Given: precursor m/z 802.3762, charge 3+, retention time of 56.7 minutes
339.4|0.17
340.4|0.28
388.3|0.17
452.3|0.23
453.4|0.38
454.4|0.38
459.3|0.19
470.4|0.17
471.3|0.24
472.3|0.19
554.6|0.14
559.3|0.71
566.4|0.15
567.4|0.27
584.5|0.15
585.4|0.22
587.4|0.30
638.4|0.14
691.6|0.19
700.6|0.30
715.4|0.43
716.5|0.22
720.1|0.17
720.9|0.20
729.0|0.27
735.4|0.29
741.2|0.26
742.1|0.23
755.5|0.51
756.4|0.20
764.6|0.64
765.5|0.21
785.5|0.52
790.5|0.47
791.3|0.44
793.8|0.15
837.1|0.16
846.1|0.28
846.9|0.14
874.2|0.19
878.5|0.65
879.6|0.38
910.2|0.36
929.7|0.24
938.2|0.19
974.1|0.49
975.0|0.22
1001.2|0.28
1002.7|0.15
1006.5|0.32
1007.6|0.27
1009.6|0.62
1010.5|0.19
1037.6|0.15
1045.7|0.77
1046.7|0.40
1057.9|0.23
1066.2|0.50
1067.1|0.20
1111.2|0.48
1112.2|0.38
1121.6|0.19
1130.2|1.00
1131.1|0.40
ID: ALMSQQNGHSDETGAYQQALQK - secure
Elemental formula: C99H157N31O37S
Intensity explained: 48%
Backbone bonds with an ion: 15 of 21
Organism: Magallana gigas
Peak identities: {"b21(2+)": 1130.2, "y19(2+)": 1045.7, "y7": 878.5, "b15(2+)": 764.6, "b19(2+)": 1009.6, "b20(2+)": 1066.2, "b18(2+)": 974.1, "y20(2+)": 1111.2, "y6": 715.4, "y7 isotope": 879.6, "b17(2+)": 910.2, "y9": 1006.5, "y5": 587.4, "b13(2+)": 700.6, "b16(2+)": 846.1, "b14(2+)": 729.0, "y20(3+)": 741.2, "b11(2+)": 585.4, "y6 isotope": 716.5, "y17(2+)": 938.2, "y4": 459.3, "y16(2+)": 874.2, "y3": 388.3, "y13(2+) or b14-H2O(2+)": 720.1, "y10(2+)": 554.6}

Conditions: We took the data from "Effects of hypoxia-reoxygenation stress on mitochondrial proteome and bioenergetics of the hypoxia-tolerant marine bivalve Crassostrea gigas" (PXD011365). The sample was taken from Magallana gigas. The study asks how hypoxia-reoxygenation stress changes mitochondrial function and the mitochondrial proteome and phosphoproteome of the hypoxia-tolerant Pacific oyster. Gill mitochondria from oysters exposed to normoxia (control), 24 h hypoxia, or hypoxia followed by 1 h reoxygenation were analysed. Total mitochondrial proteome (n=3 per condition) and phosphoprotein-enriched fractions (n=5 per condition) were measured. Sample conditions: material: gill mitochondria; extract: phosphoprotein-enriched mitochondrial proteins. Proteolysis: trypsin. Which fragmentation method? CID. MS2 resolution: low (0.5 m/z tolerance).